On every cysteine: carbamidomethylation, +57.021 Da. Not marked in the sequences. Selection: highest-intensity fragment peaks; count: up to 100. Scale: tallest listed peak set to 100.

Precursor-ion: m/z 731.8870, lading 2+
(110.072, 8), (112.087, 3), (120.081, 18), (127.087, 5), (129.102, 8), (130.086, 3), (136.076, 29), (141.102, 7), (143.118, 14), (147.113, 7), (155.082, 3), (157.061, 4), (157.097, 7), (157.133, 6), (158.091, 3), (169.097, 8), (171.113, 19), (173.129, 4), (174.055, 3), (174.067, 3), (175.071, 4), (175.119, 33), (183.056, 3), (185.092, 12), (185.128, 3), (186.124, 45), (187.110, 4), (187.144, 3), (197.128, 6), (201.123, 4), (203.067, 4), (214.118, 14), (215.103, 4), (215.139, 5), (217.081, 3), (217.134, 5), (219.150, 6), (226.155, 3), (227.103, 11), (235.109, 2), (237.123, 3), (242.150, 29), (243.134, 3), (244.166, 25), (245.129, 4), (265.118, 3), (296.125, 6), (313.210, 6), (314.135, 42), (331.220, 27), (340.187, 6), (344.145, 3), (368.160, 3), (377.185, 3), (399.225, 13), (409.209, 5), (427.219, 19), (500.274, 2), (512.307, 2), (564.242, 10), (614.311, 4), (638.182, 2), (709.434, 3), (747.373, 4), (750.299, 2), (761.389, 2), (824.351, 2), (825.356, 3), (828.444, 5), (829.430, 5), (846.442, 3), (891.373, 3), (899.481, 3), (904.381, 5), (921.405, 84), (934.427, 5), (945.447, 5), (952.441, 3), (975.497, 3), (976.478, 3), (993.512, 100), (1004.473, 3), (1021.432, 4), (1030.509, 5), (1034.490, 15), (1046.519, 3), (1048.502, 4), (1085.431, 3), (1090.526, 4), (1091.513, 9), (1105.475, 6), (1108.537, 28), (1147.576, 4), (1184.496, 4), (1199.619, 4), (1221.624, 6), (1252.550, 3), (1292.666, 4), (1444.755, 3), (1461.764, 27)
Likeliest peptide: GIAIN(+0.98)FVTEADRR (0.99)
PTMs: deamidation on N5; Calculated monoisotopic mass: 1461.7576 Da; Explained intensity: 34%; Bond coverage: 8 of 12; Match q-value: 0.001
Annotated peaks: 175.119 y1, 331.220 y2, 747.373 y6, 846.442 y7, 993.512 y8, 1108.537 y9, 1221.624 y10, 1292.666 y11, 171.113 b2, 242.150 b3, 158.091 y1-NH3, 313.210 y2-H2O, 975.497 y8-H2O, 976.478 y8-NH3, 1090.526 y9-H2O, 1091.513 y9-NH3, 143.118 a2, 112.087 immonium R-NH3, 120.081 immonium F

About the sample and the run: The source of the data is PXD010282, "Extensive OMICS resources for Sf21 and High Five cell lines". The study's record names Spodoptera frugiperda and Trichoplusia ni. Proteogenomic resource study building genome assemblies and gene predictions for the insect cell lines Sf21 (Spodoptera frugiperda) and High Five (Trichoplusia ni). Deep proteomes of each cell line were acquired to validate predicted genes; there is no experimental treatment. Recorded for this sample: strain: Sf21; material: cells; extract: tryptic peptides, high pH reversed-phase prefractionated; method: MaxQuant Andromeda peak list, HCD FTMS. The peptides result from digestion with trypsin. Peaks come from MaxQuant's processed lists, in which most multiply charged fragments are given as 1+.